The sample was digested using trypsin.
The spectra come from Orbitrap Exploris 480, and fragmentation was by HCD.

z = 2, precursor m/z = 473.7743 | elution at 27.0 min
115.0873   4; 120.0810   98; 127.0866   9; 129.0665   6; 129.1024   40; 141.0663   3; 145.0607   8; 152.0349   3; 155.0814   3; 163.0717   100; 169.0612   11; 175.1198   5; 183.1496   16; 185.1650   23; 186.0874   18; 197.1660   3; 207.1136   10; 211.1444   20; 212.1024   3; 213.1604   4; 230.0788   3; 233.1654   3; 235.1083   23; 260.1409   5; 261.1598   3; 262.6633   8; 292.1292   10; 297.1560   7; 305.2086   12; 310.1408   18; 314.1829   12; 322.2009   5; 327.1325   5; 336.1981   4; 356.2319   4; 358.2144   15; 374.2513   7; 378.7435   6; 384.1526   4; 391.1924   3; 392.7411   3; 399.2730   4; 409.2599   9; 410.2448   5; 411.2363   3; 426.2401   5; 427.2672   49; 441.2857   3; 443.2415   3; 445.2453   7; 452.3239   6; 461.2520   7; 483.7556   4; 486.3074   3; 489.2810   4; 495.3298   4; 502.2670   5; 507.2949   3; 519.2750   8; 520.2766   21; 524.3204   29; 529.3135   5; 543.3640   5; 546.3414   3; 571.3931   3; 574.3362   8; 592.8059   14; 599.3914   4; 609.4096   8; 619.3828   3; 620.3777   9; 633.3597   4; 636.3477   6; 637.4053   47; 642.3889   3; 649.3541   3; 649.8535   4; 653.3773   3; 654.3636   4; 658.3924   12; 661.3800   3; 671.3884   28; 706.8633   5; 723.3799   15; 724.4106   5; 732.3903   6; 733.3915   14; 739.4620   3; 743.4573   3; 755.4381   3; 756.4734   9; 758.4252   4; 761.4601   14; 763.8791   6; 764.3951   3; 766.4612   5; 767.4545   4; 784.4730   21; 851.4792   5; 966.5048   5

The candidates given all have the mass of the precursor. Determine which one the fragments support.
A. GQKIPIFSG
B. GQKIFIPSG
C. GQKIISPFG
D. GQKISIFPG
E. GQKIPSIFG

The answer is A.

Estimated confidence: confident, 99%
Peak annotations: 163.0717 y2 | 310.1408 y3 | 520.2766 y5 | 633.3597 y6 | 761.4601 y7 | 186.0874 b2 | 314.1829 b3 | 427.2672 b4 | 524.3204 b5 | 262.6633 b5++ | 637.4053 b6 | 784.4730 b7 | 392.7411 b7++ | 145.0607 y2-H2O | 292.1292 y3-H2O | 502.2670 y5-H2O | 169.0612 b2-NH3 | 297.1560 b3-NH3 | 409.2599 b4-H2O | 410.2448 b4-NH3 | 507.2949 b5-NH3 | 620.3777 b6-NH3 | 766.4612 b7-H2O | 767.4545 b7-NH3 | 399.2730 a4 | 609.4096 a6 | 756.4734 a7 | 183.1496 internal IP-CO | 207.1136 internal FS-CO | 211.1444 internal IP | 233.1654 internal IF-CO | 235.1083 internal FS | 261.1598 internal IF | 358.2144 internal PIF | 445.2453 internal PIFS | 452.3239 internal KIPI | 120.0810 imm(F)